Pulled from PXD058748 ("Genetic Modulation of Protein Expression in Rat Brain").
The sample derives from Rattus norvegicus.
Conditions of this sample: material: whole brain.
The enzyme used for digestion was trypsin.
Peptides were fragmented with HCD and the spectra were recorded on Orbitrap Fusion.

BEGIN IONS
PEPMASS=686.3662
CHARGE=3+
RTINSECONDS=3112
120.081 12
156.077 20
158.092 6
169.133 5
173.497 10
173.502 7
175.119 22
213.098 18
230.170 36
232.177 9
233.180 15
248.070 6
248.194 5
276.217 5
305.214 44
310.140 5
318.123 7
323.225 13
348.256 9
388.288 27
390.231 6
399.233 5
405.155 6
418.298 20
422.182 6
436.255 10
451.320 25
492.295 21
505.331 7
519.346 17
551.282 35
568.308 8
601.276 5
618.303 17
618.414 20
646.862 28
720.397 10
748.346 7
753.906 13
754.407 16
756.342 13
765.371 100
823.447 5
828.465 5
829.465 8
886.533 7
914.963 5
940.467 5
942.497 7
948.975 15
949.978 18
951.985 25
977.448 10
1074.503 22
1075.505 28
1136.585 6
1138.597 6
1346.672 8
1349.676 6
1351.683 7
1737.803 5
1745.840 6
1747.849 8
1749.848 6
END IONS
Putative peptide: [+304.2071]-MDK[+304.2071]PPDFPVSC[+57.0215]R
Certainty: 99%
PTMs: a TMTpro tag on the N-terminus, a TMTpro tag on K3 and carbamidomethylation on C11
Molecular formula: C78[13C]14H147N19[15N]4O25S2
Calculated mass: 2056.0731 Da
Precursor error: +1.8 ppm
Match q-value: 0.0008
Protein match: Katanin p60 ATPase-containing subunit A-like 1 (Katnal1, Q5XIK7)
Position in protein: 78-89
Taxon: Rattus norvegicus
Observed mass: 2056.077 Da
Order taken from the database: P5-D6, P8-V9, S10-C11
Fragment matches:
175.119	y1
422.182	y3
618.303	y5
765.371	y6
977.448	y8
1074.503	y9
753.906	y10++
436.255	b1
551.282	b2
492.295	b3++
646.862	b6++
720.397	b7++
158.092	y1-NH3
318.123	y2-NH3
405.155	y3-NH3
601.276	y5-NH3
748.346	y6-NH3
310.140	PPD internal
120.081	F immonium
305.214	tag ion
754.407	y10++ iso1
1075.505	y9 iso1